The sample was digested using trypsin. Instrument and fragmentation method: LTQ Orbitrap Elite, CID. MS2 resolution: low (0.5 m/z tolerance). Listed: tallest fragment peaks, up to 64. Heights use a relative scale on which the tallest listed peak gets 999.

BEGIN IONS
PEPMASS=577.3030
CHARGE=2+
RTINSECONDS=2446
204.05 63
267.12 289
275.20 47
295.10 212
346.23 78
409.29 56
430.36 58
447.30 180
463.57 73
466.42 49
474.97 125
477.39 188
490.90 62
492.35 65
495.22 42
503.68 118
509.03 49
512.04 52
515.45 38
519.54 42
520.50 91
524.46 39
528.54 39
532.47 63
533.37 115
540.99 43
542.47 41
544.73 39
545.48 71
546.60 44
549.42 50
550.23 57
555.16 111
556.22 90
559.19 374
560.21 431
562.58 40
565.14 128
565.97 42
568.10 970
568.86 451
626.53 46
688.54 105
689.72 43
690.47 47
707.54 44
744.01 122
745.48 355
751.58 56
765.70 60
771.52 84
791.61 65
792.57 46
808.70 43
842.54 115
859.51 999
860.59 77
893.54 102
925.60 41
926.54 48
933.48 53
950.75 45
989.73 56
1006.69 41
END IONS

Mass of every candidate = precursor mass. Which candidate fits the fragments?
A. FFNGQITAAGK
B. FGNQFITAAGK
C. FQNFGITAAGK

Option A.

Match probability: 0.99
Peak labels: y2 = 204.05 | y3 = 275.20 | y4 = 346.23 | y5 = 447.30 | y6 = 560.21 | y7 = 688.54 | y8 = 745.48 | y9 = 859.51 | y10 = 1006.69 | y10^2+ = 503.68 | b2 = 295.10 | b3 = 409.29 | b6 = 707.54 | y6-H2O = 542.47 | y9-NH3 = 842.54 | b9-NH3 = 933.48 | a2 = 267.12 | parent-H2O^2+ = 568.10 | y7 13C = 689.72 | y9 13C = 860.59